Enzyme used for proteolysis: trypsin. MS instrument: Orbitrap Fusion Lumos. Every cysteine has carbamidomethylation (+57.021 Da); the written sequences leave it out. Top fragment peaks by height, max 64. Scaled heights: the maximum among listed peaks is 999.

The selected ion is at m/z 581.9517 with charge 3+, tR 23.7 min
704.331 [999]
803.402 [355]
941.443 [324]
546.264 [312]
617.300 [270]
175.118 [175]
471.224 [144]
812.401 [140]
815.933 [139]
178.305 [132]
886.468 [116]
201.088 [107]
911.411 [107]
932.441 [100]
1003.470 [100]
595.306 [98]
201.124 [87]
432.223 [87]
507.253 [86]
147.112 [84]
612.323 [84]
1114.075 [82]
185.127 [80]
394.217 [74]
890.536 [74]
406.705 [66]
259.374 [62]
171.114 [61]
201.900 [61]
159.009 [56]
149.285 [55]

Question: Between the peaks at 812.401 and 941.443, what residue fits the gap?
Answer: The residue matching the gap of 129.042 is glutamate (E), residue mass 129.043.

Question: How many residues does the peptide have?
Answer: The peptide is 15 residues long.

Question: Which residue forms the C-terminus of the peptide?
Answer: R (arginine).

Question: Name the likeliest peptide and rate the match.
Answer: KHQAFEAEVSANQER, confident, 99%

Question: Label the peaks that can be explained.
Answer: 175.118 -> y(1)+; 201.088 -> internal EA; 394.217 -> b(3)+; 406.705 -> b(7)++; 432.223 -> y(3)+; 471.224 -> b(8)++; 546.264 -> y(4)+; 595.306 -> b(5)-NH3+; 612.323 -> b(5)+; 617.300 -> y(5)+; 704.331 -> y(6)+; 803.402 -> y(7)+; 812.401 -> b(7)+; 932.441 -> y(8)+; 941.443 -> b(8)+; 1003.470 -> y(9)+

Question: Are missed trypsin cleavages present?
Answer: Yes, 1; the enzyme did not cut after K1.